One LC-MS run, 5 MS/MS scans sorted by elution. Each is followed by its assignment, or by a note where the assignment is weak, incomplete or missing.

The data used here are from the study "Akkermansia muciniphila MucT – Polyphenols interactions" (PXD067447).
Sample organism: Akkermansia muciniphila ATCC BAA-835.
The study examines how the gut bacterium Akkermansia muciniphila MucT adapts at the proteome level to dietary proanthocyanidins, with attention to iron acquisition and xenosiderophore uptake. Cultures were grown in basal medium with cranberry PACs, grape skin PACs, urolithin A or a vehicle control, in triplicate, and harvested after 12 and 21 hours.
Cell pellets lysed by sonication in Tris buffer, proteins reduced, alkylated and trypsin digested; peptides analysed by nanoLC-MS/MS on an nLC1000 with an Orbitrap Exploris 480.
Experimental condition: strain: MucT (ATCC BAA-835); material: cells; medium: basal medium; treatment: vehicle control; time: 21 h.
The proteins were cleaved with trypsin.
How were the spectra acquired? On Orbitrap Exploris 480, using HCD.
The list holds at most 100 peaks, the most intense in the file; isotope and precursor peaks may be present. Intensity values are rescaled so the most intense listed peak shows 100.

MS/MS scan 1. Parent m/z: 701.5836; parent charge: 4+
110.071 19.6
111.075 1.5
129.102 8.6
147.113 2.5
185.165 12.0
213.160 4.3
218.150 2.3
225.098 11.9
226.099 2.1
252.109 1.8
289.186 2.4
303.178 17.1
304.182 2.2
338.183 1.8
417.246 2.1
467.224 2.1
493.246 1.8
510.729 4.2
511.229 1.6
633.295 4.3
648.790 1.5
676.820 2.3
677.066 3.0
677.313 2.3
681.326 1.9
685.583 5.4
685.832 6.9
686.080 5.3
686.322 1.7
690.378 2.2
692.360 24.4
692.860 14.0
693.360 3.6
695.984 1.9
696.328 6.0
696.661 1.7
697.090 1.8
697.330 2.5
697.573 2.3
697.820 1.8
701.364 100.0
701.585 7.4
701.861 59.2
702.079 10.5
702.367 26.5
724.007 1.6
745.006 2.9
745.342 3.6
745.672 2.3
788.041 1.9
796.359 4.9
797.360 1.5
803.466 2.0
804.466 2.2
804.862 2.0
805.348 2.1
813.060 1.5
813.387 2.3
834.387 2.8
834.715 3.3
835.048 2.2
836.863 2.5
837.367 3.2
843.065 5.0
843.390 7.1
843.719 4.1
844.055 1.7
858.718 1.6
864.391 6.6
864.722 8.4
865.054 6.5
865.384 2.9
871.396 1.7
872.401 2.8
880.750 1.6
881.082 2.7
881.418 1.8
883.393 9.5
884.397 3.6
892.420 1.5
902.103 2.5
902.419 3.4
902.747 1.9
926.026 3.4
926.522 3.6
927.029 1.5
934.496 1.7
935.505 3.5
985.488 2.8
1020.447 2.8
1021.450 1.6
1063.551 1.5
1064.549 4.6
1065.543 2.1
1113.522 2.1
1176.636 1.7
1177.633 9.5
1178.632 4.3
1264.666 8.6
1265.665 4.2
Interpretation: VLDDKFGVEKGM(ox)M(ox)STIHSYTNDQR, 0.99
PTMs: oxidation on M12 and oxidation on M13
Calculated mass: 2802.2953 Da
Order not shown by the fragments: V1-L2, D3-K5, G7-K10, G11-I16, T20-D22, Q23-R24
Fragment annotation: 303.178 y2, 633.295 y5, 796.359 y6, 883.393 y7, 1020.447 y8, 510.729 y8²⁺, 836.863 y14²⁺, 695.984 y18³⁺, 745.006 y19³⁺, 864.391 y22³⁺, 213.160 b2, 892.420 b16²⁺, 834.387 b22³⁺, 804.862 y14-CH4SO²⁺, 985.488 b9-H2O, 493.246 b9-H2O²⁺, 185.165 a2, 685.583 prec-CH4SO⁴⁺, 697.090 prec-H2O⁴⁺, 701.585 prec⁴⁺, 110.071 H immonium, 111.075 H immonium iso1, 304.182 y2 iso1, 511.229 y8²⁺ iso1, 685.832 prec-CH4SO⁴⁺ iso1, 686.080 prec-CH4SO⁴⁺ iso2, 745.342 y19³⁺ iso1, 745.672 y19³⁺ iso2, 797.360 y6 iso1, 834.715 b22³⁺ iso1, 835.048 b22³⁺ iso2, 837.367 y14²⁺ iso1, 864.722 y22³⁺ iso1, 865.054 y22³⁺ iso2, 865.384 y22³⁺ iso3, 884.397 y7 iso1, 1021.450 y8 iso1
Likely co-fragmented peptide: HSLEMTTAIQAAK [z=2] - 147.113 y1, 218.150 y2, 225.098 b2, 289.186 y3, 338.183 b3, 417.246 y4, 467.224 b4, 803.466 y8, 871.396 b8, 1063.551 y10, 1176.636 y11

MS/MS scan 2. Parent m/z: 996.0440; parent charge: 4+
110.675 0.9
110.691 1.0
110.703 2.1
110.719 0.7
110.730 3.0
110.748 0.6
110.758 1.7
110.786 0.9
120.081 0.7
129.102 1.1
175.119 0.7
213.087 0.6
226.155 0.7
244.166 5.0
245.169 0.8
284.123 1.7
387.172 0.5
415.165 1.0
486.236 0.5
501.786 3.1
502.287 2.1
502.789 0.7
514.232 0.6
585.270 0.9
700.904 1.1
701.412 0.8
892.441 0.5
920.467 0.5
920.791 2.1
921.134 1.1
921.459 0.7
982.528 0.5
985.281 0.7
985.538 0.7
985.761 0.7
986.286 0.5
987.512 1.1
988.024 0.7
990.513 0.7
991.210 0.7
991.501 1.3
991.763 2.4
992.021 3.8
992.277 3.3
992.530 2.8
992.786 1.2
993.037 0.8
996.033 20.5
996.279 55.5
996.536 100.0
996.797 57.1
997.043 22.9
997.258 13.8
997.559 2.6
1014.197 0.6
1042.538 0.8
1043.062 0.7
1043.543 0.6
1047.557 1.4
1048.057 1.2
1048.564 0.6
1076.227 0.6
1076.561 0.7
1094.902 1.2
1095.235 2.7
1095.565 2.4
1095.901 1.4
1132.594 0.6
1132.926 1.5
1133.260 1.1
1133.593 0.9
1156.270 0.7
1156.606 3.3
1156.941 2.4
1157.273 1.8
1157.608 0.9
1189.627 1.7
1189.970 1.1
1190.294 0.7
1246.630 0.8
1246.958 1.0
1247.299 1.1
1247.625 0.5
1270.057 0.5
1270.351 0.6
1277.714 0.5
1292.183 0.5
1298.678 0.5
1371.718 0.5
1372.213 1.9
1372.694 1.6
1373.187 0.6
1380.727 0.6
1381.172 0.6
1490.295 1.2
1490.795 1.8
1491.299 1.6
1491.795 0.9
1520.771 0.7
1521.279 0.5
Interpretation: IYGLATLRQLRDQLAGQPEGIPCGVITDKPRYPWR, 0.60
Fragment annotation: 175.119 y1, 501.786 y7²⁺, 1042.538 y18²⁺, 700.904 b12²⁺, 1490.295 b28²⁺, 985.538 y7-NH3, 996.033 prec⁴⁺, 502.287 y7²⁺ iso1, 502.789 y7²⁺ iso2, 996.279 prec⁴⁺ iso1, 996.536 prec⁴⁺ iso2, 1490.795 b28²⁺ iso1, 1491.299 b28²⁺ iso2, 1491.795 b28²⁺ iso3

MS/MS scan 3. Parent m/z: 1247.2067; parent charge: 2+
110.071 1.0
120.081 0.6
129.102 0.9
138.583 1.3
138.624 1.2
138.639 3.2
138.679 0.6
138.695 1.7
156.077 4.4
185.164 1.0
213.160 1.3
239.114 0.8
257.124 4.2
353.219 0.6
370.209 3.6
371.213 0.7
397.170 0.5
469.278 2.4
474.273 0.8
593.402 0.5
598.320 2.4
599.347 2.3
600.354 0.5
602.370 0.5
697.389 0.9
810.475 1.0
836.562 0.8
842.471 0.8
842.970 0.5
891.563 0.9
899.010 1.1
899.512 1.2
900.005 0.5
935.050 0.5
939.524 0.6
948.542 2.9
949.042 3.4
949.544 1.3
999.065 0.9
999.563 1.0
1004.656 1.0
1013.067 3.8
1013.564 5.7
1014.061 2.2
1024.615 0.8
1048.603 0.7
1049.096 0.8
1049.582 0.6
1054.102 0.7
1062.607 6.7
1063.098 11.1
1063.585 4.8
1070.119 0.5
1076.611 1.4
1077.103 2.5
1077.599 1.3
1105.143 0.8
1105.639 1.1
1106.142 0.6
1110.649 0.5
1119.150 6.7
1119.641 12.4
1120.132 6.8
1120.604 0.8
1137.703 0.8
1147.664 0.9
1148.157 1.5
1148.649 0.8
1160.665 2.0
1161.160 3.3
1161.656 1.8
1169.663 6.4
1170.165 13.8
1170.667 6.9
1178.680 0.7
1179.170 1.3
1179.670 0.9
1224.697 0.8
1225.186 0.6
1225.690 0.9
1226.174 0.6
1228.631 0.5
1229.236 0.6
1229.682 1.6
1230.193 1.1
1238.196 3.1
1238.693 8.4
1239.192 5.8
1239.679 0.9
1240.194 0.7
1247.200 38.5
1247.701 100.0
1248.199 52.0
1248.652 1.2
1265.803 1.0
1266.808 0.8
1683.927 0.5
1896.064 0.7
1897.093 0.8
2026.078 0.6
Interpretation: IVETRPLSKLKCWELVEVLTH, 0.99
PTMs: none
Calculated mass: 2492.3825 Da
Order not shown by the fragments: I1-V2, T4-R5, P6-K9, C12-W13
Fragment annotation: 156.077 y1, 257.124 y2, 370.209 y3, 469.278 y4, 598.320 y5, 697.389 y6, 810.475 y7, 939.524 y8, 1076.611 y18²⁺, 213.160 b2, 599.347 b5, 1024.615 b9, 1137.703 b10, 1265.803 b11, 1683.927 b14, 842.471 b14²⁺, 899.010 b15²⁺, 1896.064 b16, 948.542 b16²⁺, 1013.067 b17²⁺, 1062.607 b18²⁺, 1119.150 b19²⁺, 1169.663 b20²⁺, 239.114 y2-H2O, 1160.665 b20-H2O²⁺, 1161.160 b20-NH3²⁺, 185.164 a2, 1238.196 prec-H2O²⁺, 1238.693 prec-NH3²⁺, 1247.200 prec²⁺, 110.071 H immonium, 371.213 y3 iso1, 600.354 b5 iso1, 842.970 b14²⁺ iso1, 899.512 b15²⁺ iso1, 949.042 b16²⁺ iso1, 949.544 b16²⁺ iso2, 1013.564 b17²⁺ iso1, 1014.061 b17²⁺ iso2, 1077.103 y18²⁺ iso1, 1077.599 y18²⁺ iso2, 1161.656 b20-NH3²⁺ iso1, 1170.165 b20²⁺ iso1, 1170.667 b20²⁺ iso2, 1239.192 prec-NH3²⁺ iso1, 1247.701 prec²⁺ iso1, 1248.199 prec²⁺ iso2, 1266.808 b11 iso1

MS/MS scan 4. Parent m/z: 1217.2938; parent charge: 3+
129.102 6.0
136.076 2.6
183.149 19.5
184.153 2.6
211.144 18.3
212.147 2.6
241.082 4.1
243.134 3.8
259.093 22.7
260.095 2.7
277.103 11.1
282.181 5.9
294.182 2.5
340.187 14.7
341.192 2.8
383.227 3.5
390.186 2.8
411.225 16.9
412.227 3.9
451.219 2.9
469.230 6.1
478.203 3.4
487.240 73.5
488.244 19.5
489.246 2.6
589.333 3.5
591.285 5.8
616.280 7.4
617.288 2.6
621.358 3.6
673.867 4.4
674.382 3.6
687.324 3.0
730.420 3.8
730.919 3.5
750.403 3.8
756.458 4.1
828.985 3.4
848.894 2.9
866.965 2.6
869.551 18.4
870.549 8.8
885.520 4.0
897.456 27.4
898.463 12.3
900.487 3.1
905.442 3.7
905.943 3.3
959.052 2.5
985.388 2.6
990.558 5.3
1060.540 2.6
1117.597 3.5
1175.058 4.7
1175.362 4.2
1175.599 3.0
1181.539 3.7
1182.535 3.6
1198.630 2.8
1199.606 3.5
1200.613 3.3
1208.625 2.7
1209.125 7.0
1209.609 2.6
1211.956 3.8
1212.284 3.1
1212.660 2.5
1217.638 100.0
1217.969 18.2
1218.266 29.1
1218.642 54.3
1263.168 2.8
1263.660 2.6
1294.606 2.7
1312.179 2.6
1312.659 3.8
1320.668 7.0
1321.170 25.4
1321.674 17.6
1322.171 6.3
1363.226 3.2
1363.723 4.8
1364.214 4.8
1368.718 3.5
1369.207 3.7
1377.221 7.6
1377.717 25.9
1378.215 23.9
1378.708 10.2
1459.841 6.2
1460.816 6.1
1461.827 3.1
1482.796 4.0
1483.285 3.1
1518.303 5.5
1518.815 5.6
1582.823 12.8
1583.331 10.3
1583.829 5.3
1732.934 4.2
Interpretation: KISSINLIPEHNIPVIFDDSYEDIPLAEPIEE, 0.99
PTMs: none
Calculated mass: 3648.8451 Da
Order not shown by the fragments: K1-L7, P9-N12, P14-Y21, P25-L26
Fragment annotation: 277.103 y2, 390.186 y3, 487.240 y4, 616.280 y5, 687.324 y6, 897.456 y8, 756.458 b7, 869.551 b8, 673.867 b12²⁺, 1459.841 b13, 730.420 b13²⁺, 1198.630 b21²⁺, 1263.168 b22²⁺, 1320.668 b23²⁺, 1377.221 b24²⁺, 259.093 y2-H2O, 469.230 y4-H2O, 1368.718 b24-NH3²⁺, 183.149 int. IP-CO, 211.144 int. IP, 243.134 int. IE, 282.181 int. PLA, 340.187 int. IPE, 411.225 int. PLAE, 478.203 int. PEHN, 591.285 int. PEHNI, 621.358 int. PLAEPI, 136.076 Y immonium, 184.153 int. IP-CO iso1, 212.147 int. IP iso1, 260.095 y2-H2O iso1, 341.192 int. IPE iso1, 412.227 int. PLAE iso1, 488.244 y4 iso1, 489.246 y4 iso2, 617.288 y5 iso1, 730.919 b13²⁺ iso1, 870.549 b8 iso1, 898.463 y8 iso1, 1263.660 b22²⁺ iso1

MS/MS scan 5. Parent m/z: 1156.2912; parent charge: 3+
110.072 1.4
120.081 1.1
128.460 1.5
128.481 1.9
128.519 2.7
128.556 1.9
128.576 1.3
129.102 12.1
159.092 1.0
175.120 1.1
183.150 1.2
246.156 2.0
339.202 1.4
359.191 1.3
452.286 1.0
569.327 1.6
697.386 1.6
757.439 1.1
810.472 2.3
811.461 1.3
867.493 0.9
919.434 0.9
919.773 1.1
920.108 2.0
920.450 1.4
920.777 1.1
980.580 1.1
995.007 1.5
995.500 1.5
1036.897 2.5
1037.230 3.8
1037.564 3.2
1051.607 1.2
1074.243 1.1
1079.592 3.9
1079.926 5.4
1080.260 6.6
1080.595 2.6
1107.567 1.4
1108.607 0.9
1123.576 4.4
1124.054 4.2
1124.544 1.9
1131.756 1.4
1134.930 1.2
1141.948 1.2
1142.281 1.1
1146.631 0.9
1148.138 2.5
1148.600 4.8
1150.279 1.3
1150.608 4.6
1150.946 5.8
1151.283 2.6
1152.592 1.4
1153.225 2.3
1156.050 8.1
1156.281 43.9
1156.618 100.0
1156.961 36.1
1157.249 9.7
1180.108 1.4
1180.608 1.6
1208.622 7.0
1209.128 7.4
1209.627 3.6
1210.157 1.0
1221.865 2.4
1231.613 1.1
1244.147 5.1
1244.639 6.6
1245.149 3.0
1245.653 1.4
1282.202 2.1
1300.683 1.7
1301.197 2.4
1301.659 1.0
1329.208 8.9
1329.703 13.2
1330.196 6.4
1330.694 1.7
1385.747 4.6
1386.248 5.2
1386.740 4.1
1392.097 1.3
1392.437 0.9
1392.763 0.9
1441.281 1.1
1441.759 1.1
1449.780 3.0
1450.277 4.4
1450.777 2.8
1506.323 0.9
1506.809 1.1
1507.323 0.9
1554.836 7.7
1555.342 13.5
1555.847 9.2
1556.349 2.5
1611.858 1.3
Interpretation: TEKPIQLGLAGLGTVGSGVYETLCRNHALLEAR, 0.99
PTMs: none
Calculated mass: 3465.8402 Da
Order not shown by the fragments: T1-K3, G13-V15, G16-C24, R25-E31
Fragment annotation: 175.120 y1, 246.156 y2, 1079.592 y9, 995.007 y18²⁺, 1123.576 y21²⁺, 1180.108 y22²⁺, 1208.622 y23²⁺, 1244.147 y24²⁺, 1300.683 y25²⁺, 1329.208 y26²⁺, 1385.747 y27²⁺, 1449.780 y28²⁺, 1506.323 y29²⁺, 1554.836 y30²⁺, 1036.897 y30³⁺, 359.191 b3, 569.327 b5, 697.386 b6, 810.472 b7, 867.493 b8, 980.580 b9, 1051.607 b10, 1441.281 y28-NH3²⁺, 1150.279 prec-H2O³⁺, 1150.608 prec-NH3³⁺, 1156.281 prec³⁺, 339.202 int. PIQ, 452.286 int. PIQL, 110.072 H immonium, 995.500 y18²⁺ iso1, 1037.230 y30³⁺ iso1, 1037.564 y30³⁺ iso2, 1080.595 y9 iso1, 1150.946 prec-NH3³⁺ iso1, 1151.283 prec-NH3³⁺ iso2, 1156.618 prec³⁺ iso1, 1156.961 prec³⁺ iso2, 1180.608 y22²⁺ iso1, 1209.128 y23²⁺ iso1, 1209.627 y23²⁺ iso2, 1244.639 y24²⁺ iso1, 1245.149 y24²⁺ iso2, 1245.653 y24²⁺ iso3, 1329.703 y26²⁺ iso1, 1330.196 y26²⁺ iso2, 1330.694 y26²⁺ iso3, 1386.248 y27²⁺ iso1, 1386.740 y27²⁺ iso2, 1450.277 y28²⁺ iso1, 1450.777 y28²⁺ iso2, 1555.342 y30²⁺ iso1, 1555.847 y30²⁺ iso2, 1556.349 y30²⁺ iso3